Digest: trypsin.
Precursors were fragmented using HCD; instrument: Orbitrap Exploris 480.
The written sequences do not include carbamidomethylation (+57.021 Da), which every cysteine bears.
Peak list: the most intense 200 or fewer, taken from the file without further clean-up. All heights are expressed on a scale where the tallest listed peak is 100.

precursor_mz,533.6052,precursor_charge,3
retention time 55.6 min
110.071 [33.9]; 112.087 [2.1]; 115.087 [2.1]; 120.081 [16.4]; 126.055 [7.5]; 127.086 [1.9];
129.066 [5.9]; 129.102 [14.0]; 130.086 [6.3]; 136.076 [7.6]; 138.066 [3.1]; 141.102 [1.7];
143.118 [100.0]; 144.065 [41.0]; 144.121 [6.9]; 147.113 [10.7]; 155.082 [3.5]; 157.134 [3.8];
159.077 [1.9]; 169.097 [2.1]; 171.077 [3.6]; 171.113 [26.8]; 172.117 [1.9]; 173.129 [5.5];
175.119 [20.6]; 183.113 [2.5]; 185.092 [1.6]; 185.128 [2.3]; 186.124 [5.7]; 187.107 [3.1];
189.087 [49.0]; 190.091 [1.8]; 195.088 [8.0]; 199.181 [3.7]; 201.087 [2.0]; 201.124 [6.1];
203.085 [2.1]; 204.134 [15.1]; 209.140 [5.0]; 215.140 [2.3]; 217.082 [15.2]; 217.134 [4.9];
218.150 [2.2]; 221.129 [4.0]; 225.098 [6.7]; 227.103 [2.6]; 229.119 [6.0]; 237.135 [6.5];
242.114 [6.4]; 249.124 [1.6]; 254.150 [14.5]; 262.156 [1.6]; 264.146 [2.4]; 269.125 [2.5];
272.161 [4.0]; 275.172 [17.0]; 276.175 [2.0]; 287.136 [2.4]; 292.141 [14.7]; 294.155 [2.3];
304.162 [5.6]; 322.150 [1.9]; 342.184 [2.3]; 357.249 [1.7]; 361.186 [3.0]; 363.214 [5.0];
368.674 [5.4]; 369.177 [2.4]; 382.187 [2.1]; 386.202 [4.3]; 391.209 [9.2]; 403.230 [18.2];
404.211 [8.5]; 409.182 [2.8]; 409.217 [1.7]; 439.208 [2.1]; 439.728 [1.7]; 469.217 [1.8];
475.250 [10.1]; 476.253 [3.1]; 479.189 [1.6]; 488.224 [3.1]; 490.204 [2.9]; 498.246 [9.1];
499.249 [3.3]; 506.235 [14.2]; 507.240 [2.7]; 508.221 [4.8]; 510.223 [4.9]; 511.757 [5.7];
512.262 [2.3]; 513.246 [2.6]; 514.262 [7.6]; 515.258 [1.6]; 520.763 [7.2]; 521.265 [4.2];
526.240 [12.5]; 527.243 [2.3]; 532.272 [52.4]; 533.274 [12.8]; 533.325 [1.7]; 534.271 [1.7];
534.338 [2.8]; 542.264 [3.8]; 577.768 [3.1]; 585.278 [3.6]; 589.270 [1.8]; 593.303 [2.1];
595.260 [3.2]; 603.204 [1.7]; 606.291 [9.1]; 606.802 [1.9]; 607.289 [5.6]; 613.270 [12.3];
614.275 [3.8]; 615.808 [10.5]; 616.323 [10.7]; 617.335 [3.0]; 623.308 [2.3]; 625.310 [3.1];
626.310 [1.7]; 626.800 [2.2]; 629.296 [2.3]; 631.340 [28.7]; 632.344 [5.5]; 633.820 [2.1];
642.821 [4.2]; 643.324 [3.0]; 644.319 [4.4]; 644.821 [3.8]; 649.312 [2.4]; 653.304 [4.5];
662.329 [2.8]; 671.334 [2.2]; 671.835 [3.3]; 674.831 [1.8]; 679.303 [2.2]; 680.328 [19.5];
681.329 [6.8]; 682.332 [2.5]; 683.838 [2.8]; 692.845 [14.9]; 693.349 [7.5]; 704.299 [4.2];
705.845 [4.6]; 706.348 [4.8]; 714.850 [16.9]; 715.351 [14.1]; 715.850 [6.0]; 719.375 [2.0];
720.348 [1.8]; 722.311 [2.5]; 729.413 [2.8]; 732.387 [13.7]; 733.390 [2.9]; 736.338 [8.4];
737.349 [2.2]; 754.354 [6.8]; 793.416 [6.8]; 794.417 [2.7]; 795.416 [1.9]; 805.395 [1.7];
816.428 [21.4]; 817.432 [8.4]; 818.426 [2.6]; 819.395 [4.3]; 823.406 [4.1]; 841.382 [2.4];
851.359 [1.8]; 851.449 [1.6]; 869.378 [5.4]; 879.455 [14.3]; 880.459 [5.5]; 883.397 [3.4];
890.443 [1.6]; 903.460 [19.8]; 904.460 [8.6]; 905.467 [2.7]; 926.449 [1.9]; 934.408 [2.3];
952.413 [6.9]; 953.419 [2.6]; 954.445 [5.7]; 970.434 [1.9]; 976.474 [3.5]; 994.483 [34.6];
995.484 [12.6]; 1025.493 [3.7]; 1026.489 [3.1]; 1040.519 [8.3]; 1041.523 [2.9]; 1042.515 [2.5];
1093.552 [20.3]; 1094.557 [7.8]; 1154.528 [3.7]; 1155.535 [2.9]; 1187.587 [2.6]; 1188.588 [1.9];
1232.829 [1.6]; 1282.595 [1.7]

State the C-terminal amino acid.
Lysine, i.e. K.

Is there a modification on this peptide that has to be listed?
No modifications to list.

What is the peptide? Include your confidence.
AVSGPFHSPLMAEAGK (secure, 99%)

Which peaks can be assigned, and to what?
imm(H) 110.071
imm(F) 120.081
y1-H2O 129.102
y1-NH3 130.086
a2 143.118
a2 13C 144.121
y1 147.113
b2 171.113
b2 13C 172.117
y2-H2O 186.124
y2-NH3 187.107
y2 204.134
int SGP 242.114
y3 275.172
y3 13C 276.175
int HSP 322.150
int PLM 342.184
int PFH 382.187
y4-H2O 386.202
y4 404.211
int GPFH 439.208
int PFHS 469.217
y5 475.250
y5 13C 476.253
y10-H2O 2+ 511.757
y10-H2O 2+ 13C 512.262
y10 2+ 520.763
y10 2+ 13C 521.265
int PLMAE 542.264
y6-NH3 589.270
y6 606.291
y6 13C 607.289
y12-H2O 2+ 633.820
y12 2+ 642.821
y12 2+ 13C 643.324
y13-H2O 2+ 662.329
y13 2+ 671.334
y13 2+ 13C 671.835
y14-H2O 2+ 705.845
y14-H2O 2+ 13C 706.348
y14 2+ 714.850
y14 2+ 13C 715.351
y14 2+ 13C2 715.850
y7 719.375
y8 816.428
y8 13C 817.432
y9 903.460
y9 13C 904.460
y9 13C2 905.467
y10 1040.519
y10 13C 1041.523
y11 1187.587
y11 13C 1188.588

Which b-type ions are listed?
b2.

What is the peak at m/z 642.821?
The ion at m/z 642.821 is y12 2+, corresponding to the last 12 residues (PFHSPLMAEAGK), charge 2+.